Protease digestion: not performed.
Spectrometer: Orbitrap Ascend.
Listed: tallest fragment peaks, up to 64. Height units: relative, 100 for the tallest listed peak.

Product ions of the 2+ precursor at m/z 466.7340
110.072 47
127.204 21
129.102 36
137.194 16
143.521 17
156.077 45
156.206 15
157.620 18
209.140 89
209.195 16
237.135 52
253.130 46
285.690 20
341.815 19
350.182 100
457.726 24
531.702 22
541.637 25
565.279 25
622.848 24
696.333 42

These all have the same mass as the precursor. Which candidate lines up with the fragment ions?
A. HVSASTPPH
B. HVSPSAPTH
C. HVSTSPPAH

Candidate A: HVSASTPPH.

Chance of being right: 0.98
Explained peaks: imm H (110.072); y1 (156.077); a2 (209.140); b2 (237.135); y2 (253.130); y3 (350.182); precursor-H2O(2+) (457.726); b6-H2O (565.279); y7 (696.333)